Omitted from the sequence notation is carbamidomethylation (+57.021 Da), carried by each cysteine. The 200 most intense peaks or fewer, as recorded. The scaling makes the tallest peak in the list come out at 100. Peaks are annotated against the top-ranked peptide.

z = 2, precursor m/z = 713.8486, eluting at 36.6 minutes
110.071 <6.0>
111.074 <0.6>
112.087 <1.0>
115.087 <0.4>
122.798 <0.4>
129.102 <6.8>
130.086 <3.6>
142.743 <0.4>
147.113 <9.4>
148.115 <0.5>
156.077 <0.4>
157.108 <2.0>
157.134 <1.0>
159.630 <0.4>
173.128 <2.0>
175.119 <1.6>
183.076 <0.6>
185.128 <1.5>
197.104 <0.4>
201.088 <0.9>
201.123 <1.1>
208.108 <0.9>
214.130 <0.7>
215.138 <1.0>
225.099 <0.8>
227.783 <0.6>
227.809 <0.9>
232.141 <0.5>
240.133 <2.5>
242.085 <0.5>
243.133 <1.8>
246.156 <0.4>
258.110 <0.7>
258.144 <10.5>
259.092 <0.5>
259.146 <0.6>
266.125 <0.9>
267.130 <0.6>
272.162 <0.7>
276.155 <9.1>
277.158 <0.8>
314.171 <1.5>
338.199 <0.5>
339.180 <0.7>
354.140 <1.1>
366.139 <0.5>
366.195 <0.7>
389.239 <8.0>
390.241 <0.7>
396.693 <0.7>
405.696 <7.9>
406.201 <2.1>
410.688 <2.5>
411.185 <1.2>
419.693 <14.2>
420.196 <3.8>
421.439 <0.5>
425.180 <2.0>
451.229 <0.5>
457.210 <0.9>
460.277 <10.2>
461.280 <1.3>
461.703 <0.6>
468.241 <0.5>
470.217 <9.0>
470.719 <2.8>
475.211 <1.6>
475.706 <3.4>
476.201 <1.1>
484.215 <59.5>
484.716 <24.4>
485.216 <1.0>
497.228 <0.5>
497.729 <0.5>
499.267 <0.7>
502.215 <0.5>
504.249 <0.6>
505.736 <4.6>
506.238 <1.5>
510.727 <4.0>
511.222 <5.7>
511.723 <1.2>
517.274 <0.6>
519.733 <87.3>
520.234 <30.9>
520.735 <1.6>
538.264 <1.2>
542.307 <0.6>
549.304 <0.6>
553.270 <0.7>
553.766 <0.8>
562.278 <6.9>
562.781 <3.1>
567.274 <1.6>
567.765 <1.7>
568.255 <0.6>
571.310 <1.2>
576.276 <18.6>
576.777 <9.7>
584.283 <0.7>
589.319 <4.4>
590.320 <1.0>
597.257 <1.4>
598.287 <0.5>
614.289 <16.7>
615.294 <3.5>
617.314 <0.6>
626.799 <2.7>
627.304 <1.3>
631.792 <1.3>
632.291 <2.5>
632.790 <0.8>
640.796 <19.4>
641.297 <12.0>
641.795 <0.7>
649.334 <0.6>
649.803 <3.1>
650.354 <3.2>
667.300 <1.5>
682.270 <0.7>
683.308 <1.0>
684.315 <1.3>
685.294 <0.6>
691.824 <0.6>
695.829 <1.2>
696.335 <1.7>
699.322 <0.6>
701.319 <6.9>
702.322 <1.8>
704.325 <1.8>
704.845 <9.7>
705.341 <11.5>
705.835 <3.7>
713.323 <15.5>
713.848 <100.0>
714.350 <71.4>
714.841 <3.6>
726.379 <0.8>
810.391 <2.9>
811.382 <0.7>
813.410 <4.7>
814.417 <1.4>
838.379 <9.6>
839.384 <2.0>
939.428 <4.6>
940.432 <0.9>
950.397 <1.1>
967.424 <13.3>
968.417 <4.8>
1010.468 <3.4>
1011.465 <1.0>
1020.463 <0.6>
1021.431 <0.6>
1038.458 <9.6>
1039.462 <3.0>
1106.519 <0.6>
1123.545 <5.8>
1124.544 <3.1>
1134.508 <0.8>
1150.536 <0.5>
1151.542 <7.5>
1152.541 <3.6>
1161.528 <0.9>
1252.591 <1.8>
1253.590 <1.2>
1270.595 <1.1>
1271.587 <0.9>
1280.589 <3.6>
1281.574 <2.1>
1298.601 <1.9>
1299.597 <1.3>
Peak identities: 147.113 (y1), 276.155 (y2), 389.239 (y3), 460.277 (y4), 589.319 (y5), 726.379 (y6), 813.410 (y7), 1270.595 (y12), 214.130 (b2), 499.267 (b5), 614.289 (b6), 701.319 (b7), 838.379 (b8), 419.693 (b8++), 967.424 (b9), 484.215 (b9++), 1038.458 (b10), 519.733 (b10++), 1151.542 (b11), 576.276 (b11++), 1280.589 (b12), 640.796 (b12++), 129.102 (y1-H2O), 130.086 (y1-NH3), 258.144 (y2-H2O), 571.310 (y5-H2O), 598.287 (y11-H2O++), 626.799 (y12-H2O++), 197.104 (b2-NH3), 597.257 (b6-NH3), 683.308 (b7-H2O), 410.688 (b8-H2O++), 950.397 (b9-NH3), 475.211 (b9-H2O++), 475.706 (b9-NH3++), 1021.431 (b10-NH3), 510.727 (b10-H2O++), 511.222 (b10-NH3++), 1134.508 (b11-NH3), 567.274 (b11-H2O++), 567.765 (b11-NH3++), 631.792 (b12-H2O++), 939.428 (a9), 1010.468 (a10), 1123.545 (a11), 1252.591 (a12), 704.845 (parent-H2O++), 705.341 (parent-NH3++), 713.848 (parent++), 157.134 (int. AL-CO), 183.076 (int. EA-H2O), 185.128 (int. AL), 201.088 (int. EA), 215.138 (int. LE-CO), 225.099 (int. SH), 243.133 (int. LE), 314.171 (int. EAL), 354.140 (int. SHE), 425.180 (int. SHEA), 451.229 (int. HEAL), 110.071 (Imm-H), 112.087 (Imm-R-NH3), 111.074 (Imm-H isotope), 148.115 (y1 isotope), 259.146 (y2-H2O isotope), 277.158 (y2 isotope), 390.241 (y3 isotope), 420.196 (b8++ isotope), 461.280 (y4 isotope), 484.716 (b9++ isotope), 485.216 (b9++ 2nd isotope), 511.723 (b10-NH3++ isotope), 520.234 (b10++ isotope), 520.735 (b10++ 2nd isotope), 576.777 (b11++ isotope), 590.320 (y5 isotope), 615.294 (b6 isotope), 627.304 (y12-H2O++ isotope), 641.297 (b12++ isotope), 641.795 (b12++ 2nd isotope), 702.322 (b7 isotope), 714.350 (parent++ isotope), 814.417 (y7 isotope), 839.384 (b8 isotope), 940.432 (a9 isotope), 1011.465 (a10 isotope), 1039.462 (b10 isotope), 1124.544 (a11 isotope), 1152.541 (b11 isotope), 1253.590 (a12 isotope)
Proposed peptides:
- RGPTSDSHEALEK	0.99
PTMs: none
Molecular formula: C58H95N19O23
Calculated mass: 1425.6848 Da
Mass error: -1.5 ppm
Bonds covered: 10 of 12
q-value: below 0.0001
Protein: TRIO and F-actin-binding protein (Triobp, Q99KW3)
Position in protein: 1708-1720

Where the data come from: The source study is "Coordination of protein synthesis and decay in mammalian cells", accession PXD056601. The sample was obtained from Mus musculus. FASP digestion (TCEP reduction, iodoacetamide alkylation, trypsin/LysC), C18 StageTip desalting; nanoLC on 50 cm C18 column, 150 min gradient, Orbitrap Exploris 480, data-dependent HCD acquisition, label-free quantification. Protein digestion was performed with trypsin. Recorded with HCD fragmentation (instrument: Orbitrap Exploris 480).